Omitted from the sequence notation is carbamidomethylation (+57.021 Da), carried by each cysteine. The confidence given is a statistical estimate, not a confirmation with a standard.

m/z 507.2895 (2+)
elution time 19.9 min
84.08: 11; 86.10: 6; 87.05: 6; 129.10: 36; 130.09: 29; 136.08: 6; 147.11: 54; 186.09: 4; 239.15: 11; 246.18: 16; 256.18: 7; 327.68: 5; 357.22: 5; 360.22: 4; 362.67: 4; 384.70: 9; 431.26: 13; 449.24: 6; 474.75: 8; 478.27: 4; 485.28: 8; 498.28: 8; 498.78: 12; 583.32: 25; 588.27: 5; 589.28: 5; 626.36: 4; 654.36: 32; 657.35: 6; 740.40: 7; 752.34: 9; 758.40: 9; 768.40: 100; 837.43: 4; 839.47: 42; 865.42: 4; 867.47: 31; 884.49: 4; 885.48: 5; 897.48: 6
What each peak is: 84.08 K-NH3 immonium, 87.05 N immonium, 129.10 y1-H2O+, 130.09 y1-NH3+, 147.11 y1+, 186.09 AN internal, 239.15 b2-NH3+, 246.18 y2+, 256.18 b2+, 327.68 b6++, 357.22 b3+, 360.22 y3+, 384.70 b7++, 431.26 y4+, 449.24 y8-NH3++, 498.28 prec-H2O++, 498.78 prec-NH3++, 583.32 b5+, 626.36 a6+, 654.36 b6+, 657.35 y6+, 740.40 a7+, 758.40 y7+, 768.40 b7+, 839.47 a8+, 867.47 b8+, 897.48 y8-NH3+
Matches:
- VRTPEANVK, probability 0.99
Modifications: none | Monoisotopic mass: 1012.5665 Da | Bonds covered: 6 of 8 | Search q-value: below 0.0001

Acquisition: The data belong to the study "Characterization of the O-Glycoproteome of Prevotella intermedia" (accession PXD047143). The sample originates from Prevotella intermedia ATCC 25611 = DSM 20706. Protease for the digest: trypsin. Spectra were acquired on Orbitrap Fusion Lumos.